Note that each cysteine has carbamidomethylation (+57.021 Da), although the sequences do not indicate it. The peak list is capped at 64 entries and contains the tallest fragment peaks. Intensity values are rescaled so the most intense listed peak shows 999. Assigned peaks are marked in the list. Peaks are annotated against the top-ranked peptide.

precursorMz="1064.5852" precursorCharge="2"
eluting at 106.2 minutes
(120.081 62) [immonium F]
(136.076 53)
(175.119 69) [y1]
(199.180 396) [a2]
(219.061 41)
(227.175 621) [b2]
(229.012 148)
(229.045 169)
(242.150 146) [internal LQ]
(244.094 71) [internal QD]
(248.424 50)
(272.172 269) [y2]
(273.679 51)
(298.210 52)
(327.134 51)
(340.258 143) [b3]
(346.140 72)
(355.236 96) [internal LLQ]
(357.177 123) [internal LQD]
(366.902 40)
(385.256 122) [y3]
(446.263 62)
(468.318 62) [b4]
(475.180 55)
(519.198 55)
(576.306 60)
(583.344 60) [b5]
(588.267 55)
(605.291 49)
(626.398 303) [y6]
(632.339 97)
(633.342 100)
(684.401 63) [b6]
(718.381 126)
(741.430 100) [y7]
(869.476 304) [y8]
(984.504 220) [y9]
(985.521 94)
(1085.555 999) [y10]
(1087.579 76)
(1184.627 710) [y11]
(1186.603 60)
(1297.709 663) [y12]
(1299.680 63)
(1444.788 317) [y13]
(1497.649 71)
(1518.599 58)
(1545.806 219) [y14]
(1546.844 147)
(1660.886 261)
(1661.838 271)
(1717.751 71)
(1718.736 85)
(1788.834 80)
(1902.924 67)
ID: LLLQDTFLVTDQDAGLLPR
Reliability: very strong
Modified residues: none | Chemical formula: C96H158N24O30 | Intensity explained: 69% | Backbone bonds with an ion: 15 of 18 | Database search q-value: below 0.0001 | Source protein: Triple functional domain protein (TRIO, O75962) | Organism: Homo sapiens | Residues whose order the peaks leave open: A14-L16

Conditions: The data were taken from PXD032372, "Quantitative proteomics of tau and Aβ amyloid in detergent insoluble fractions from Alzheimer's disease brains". The biological source of the sample is Homo sapiens. Sample conditions: material: frontal cortex; clinical group: Alzheimer's disease. Protein digestion was performed with trypsin. The measurements used Orbitrap Eclipse as the mass spectrometer and HCD for fragmentation.